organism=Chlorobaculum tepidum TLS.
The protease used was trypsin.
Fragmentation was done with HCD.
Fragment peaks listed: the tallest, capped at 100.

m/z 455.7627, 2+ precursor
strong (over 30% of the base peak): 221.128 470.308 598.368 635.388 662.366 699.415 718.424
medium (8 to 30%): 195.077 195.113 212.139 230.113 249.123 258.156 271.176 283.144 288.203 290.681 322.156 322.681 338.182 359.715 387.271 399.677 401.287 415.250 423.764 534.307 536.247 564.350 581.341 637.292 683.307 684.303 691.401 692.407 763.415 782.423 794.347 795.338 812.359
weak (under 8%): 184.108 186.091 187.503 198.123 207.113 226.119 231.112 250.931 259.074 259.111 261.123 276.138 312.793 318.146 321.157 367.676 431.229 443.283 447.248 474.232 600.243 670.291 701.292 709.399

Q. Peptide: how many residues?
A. Its length is 7 residues.

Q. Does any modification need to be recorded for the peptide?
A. Yes; oxidation on M2.

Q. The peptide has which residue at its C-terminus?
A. R = arginine.

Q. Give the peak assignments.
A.
- 288.203: y2
- 401.287: y3
- 564.350: y4
- 635.388: y5
- 782.423: y6
- 276.138: b2
- 271.176: y2-NH3
- 718.424: y6-CH4SO
- 212.139: b2-CH4SO
- 259.111: b2-NH3
- 423.764: prec-CH4SO++
- 447.248: prec-NH3++

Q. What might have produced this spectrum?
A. KM(+15.99)AYLIR
Confidence: almost certain
Likely co-fragmented peptide: FTQM(+15.99)VIR, charge 2, m/z 455.74; its peaks: b2 249.123, y3 387.271, y4 534.307, y5 662.366, y6 763.415